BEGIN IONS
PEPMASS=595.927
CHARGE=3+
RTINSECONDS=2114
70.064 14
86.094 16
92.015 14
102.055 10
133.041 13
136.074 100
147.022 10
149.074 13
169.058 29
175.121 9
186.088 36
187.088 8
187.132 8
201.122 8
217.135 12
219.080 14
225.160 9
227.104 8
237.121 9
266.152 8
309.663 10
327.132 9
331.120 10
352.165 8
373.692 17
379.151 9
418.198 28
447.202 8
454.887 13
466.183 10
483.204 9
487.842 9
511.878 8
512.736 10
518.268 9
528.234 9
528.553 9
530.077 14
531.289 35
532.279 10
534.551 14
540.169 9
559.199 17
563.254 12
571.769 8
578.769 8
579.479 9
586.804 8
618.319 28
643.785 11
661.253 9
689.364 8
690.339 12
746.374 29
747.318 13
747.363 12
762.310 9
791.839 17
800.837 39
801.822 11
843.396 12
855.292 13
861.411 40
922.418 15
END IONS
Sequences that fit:
- ANPSMC(+57.02)TYDGASINER: 0.99
Formula: C71H112N22O28S2 | Theoretical neutral mass: 1784.7458 Da | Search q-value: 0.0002 | Measured neutral mass: 1784.759 Da | Order not shown by the fragments: A1-N2, P3-C6, N14-E15
Matched peaks: y1 +R 175.121, y3 +NE 418.198, y4 +I 531.289, y4(2+) 266.152, y5 +S 618.319, y5(2+) 309.663, y6 +A 689.364, y7 +G 746.374, y7(2+) 373.692, y8 +D 861.411, y9(2+) +Y 512.736, y10(2+) +T 563.254, y14(2+) 800.837, b2 +AN 186.088, b6 661.253, y8-H2O 843.396, y14-H2O(2+) 791.839, b2-NH3 169.058, b4-H2O 352.165, b5-H2O 483.204, internal SI 201.122, internal SM 219.080, immonium P 70.064, immonium L/I 86.094, immonium E 102.055, immonium Y 136.074

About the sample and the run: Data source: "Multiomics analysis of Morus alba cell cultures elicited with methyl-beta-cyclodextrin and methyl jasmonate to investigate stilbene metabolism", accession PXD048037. Taxonomy: Morus alba. Digestion was done with trypsin. Which instrument and fragmentation? 6550 iFunnel Q-TOF LC/MS and CID.